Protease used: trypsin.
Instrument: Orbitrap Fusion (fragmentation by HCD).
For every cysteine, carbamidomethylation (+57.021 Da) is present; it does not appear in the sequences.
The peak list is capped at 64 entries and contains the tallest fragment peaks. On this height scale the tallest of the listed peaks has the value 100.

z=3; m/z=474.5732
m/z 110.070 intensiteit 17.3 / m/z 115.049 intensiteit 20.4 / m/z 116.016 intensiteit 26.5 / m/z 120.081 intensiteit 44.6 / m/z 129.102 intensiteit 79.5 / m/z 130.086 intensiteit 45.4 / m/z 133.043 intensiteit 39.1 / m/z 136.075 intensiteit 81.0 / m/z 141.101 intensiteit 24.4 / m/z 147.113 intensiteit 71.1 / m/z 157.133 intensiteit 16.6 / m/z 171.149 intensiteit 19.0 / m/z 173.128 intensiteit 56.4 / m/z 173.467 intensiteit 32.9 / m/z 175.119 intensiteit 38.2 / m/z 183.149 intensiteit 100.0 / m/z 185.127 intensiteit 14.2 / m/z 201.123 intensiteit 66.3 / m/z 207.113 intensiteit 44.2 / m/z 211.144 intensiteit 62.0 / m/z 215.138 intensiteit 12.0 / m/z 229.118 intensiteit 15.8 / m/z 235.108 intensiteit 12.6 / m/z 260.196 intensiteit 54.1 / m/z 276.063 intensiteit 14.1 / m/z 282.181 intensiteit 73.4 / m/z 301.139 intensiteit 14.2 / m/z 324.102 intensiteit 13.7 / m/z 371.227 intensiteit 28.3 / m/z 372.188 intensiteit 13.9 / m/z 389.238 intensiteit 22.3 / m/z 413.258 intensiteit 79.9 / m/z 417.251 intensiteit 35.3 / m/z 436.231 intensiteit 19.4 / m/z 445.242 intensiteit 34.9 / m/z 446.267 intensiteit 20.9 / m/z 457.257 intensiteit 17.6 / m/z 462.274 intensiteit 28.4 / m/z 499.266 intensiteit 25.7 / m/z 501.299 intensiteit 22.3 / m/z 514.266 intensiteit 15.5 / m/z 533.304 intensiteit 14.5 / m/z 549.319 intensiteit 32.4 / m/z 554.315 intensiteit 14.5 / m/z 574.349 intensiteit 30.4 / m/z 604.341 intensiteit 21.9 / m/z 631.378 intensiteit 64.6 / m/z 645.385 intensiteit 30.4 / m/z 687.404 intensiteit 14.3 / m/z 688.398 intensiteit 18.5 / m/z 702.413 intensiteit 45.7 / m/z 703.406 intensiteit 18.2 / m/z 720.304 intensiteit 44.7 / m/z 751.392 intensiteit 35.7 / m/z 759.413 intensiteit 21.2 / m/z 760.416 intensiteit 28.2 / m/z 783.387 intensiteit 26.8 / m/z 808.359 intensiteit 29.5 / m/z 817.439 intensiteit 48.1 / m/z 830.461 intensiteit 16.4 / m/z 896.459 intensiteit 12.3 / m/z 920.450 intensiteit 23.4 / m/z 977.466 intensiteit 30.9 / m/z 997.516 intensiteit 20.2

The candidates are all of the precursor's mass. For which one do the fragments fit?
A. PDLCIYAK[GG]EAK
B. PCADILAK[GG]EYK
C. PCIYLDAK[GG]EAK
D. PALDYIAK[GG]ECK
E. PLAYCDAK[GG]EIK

E fits best.

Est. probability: 0.99
Fragment annotation:
  129.102 y1-18
  130.086 y1-17
  133.043 Imm-C(cam)
  136.075 Imm-Y
  147.113 y1
  183.149 a2
  211.144 b2
  260.196 y2
  282.181 b3
  371.227 y3-18
  389.238 y3
  417.251 a4
  445.242 b4
  631.378 y4
  702.413 y5
  720.304 b6
  817.439 y6
  977.466 y7